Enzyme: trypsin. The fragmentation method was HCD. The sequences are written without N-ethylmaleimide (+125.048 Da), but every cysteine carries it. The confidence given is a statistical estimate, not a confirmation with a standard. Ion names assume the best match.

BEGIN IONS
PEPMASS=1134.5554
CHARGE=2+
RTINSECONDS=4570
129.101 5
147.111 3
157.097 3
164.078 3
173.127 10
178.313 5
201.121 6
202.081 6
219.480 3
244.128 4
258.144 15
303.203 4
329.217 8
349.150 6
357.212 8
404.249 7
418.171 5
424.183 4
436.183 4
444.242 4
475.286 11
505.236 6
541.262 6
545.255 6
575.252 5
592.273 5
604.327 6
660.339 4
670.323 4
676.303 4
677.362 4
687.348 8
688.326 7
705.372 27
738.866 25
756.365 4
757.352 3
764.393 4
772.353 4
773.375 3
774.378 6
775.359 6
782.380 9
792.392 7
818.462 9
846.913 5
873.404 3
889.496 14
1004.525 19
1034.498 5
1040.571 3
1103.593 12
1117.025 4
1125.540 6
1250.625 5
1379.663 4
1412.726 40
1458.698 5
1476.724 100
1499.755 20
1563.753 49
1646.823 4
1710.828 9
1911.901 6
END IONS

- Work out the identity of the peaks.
  y1 = 147.111 | y3 = 303.203 | y4 = 404.249 | y5 = 475.286 | y6 = 604.327 | y7 = 705.372 | y8 = 818.462 | y9 = 889.496 | y10 = 1004.525 | y11 = 1103.593 | y12 = 1250.625 | y13 = 1379.663 | y14 = 1476.724 | y14(2+) = 738.866 | y15(2+) = 782.380 | y16 = 1710.828 | y18 = 1911.901 | y20(2+) = 1034.498 | b2 = 201.121 | b3 = 258.144 | b4 = 357.212 | b5 = 444.242 | b8 = 792.392 | b15 = 1563.753 | y1-H2O = 129.101 | y14-CH4SO = 1412.726 | y14-H2O = 1458.698 | y15-CH4SO = 1499.755 | y15-H2O(2+) = 773.375 | y16-CH4SO = 1646.823 | y16-H2O(2+) = 846.913 | b6-NH3 = 541.262 | b7-H2O = 687.348 | b7-NH3 = 688.326 | b8-H2O = 774.378 | b8-NH3 = 775.359 | a2 = 173.127 | a4 = 329.217 | a8 = 764.393 | p-H2O(2+) = 1125.540 | internal GV = 157.097 | internal SN = 202.081 | internal GVS = 244.128 | internal SNF = 349.150 | internal SNFS = 436.183

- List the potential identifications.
  SIGVSNFSPEM[+15.9949]VDAITEATGVK (prob. 0.99)

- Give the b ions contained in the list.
  b2, b3, b4, b5, b8 and b15.